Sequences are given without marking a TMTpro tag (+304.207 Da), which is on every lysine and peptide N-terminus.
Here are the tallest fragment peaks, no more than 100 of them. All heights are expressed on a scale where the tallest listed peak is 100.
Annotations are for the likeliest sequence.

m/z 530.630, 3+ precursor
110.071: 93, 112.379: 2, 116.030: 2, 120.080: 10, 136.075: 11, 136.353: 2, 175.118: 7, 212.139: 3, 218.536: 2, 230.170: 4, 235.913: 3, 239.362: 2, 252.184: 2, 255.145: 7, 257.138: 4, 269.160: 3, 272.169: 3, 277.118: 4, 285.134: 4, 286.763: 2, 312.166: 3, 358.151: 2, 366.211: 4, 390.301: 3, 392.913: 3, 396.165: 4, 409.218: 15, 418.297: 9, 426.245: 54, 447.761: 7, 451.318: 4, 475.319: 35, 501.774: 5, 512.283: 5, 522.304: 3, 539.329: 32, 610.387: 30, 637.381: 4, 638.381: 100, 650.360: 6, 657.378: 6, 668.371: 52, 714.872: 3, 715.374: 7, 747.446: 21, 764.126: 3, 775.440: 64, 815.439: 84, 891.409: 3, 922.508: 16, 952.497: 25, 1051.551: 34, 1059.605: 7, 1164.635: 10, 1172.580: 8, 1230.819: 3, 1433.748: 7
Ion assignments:
m/z 175.118: y1+
m/z 272.169: y2+
m/z 426.245: y4+
m/z 539.329: y5+
m/z 668.371: y6+
m/z 815.439: y7+
m/z 952.497: y8+
m/z 1172.580: y10+
m/z 418.297: b1+
m/z 475.319: b2+
m/z 638.381: b3+
m/z 775.440: b4+
m/z 922.508: b5+
m/z 1051.551: b6+
m/z 1164.635: b7+
m/z 255.145: y2-NH3+
m/z 312.166: y3-NH3+
m/z 409.218: y4-NH3+
m/z 522.304: y5-NH3+
m/z 650.360: y6-H2O+
m/z 390.301: a1+
m/z 610.387: a3+
m/z 747.446: a4+
m/z 257.138: internal-HF-CO
m/z 277.118: internal-FE
m/z 285.134: internal-HF
m/z 358.151: internal-GYH
m/z 110.071: Imm-H
m/z 120.080: Imm-F
m/z 136.075: Imm-Y
First choice: LGYHFELPGPR
Estimated confidence: 99%
Modified residues: only the fixed ones
Molecular formula: C69[13C]7H113N17[15N]2O18
Calculated mass: 1588.8687 Da
Explained intensity: 88%
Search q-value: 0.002
Source protein: Leiomodin-2 (Lmod2, Q3UHZ5)
Position in protein: 338-348
Taxon: Mus musculus
Precursor neutral mass: 1588.868 Da

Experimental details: Taxon: Mus musculus. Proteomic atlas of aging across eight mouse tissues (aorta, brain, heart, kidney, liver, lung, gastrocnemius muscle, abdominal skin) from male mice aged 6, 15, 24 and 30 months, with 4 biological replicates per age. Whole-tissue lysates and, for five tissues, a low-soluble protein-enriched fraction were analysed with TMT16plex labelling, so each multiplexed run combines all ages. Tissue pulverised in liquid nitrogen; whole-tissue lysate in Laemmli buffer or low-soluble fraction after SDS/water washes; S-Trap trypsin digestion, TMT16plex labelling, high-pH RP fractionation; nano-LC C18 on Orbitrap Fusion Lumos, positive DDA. Sample conditions: strain: C57BL/6J; genotype: wild type; mixed in run: ages 6, 15, 24 and 30 months. The peptides come from proteins digested with trypsin. The peptides were measured on Orbitrap Fusion Lumos.